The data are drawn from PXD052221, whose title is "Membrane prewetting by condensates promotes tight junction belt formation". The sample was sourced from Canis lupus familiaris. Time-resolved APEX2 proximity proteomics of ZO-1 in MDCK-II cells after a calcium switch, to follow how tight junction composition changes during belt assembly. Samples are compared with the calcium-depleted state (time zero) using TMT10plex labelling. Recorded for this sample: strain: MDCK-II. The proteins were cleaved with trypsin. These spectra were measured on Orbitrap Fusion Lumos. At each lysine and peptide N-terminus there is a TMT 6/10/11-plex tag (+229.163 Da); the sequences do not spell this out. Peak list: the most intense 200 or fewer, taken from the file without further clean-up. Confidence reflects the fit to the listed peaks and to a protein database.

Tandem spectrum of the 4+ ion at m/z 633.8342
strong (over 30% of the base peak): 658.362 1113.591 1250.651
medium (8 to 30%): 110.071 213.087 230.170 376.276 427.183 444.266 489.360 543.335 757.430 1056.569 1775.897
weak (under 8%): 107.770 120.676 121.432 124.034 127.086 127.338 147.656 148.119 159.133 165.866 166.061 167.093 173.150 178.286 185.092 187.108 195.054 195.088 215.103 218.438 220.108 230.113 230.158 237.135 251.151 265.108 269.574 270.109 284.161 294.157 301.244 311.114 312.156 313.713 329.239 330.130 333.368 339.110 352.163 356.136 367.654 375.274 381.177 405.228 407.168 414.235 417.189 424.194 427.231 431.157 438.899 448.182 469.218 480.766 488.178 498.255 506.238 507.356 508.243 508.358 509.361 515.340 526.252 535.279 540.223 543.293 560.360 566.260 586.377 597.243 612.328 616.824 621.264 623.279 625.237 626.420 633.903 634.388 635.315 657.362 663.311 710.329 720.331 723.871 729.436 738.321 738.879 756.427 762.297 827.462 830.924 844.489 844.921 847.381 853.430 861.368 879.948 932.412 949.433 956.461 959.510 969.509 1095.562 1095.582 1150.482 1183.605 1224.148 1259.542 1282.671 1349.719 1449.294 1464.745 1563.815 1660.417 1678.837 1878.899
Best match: VDVDVPDVDVHGPDW[+31.9898]HLK [90%]
Chemical formula: C108[13C]8H176N26[15N]2O35
Theoretical neutral mass: 2531.3062 Da
Share of listed intensity explained: 85%
Backbone bonds with an ion: 17 of 17
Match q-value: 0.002
Observed mass: 2531.308 Da
Fragment assignments:
376.28 y1
489.36 y2
626.42 y3
313.71 y3²⁺
844.49 y4
959.51 y5
1056.57 y6
1113.59 y7
1250.65 y8
1349.72 y9
1464.75 y10
1563.82 y11
1678.84 y12
1775.90 y13
498.26 y15⁴⁺
329.24 b1
444.27 b2
543.34 b3
658.36 b4
757.43 b5
969.51 b7
1183.61 b9
1282.67 b10
738.88 b12²⁺
844.92 b14²⁺
827.46 y4-NH3
414.24 y4-NH3²⁺
1095.58 y7-H2O
616.82 y8-H2O²⁺
723.87 y10-H2O²⁺
830.92 y12-H2O²⁺
301.24 a1
515.34 a3
729.44 a5
167.09 internal-HG-CO
185.09 internal-PD-CO
187.11 internal-DV-CO
195.09 internal-HG
213.09 internal-PD
215.10 internal-DV
237.14 internal-VH
251.15 internal-HL
270.11 internal-GPD
294.16 internal-VHG
312.16 internal-DVP
330.13 internal-DVD
352.16 internal-DVH
356.14 internal-W[+31.9898]H
407.17 internal-HGPD
427.18 internal-DVPD
431.16 internal-PDW[+31.9898]
469.22 internal-W[+31.9898]HL
488.18 internal-GPDW[+31.9898]
526.25 internal-PDVDV
663.31 internal-PDVDVH
110.07 imm H
230.17 tag ion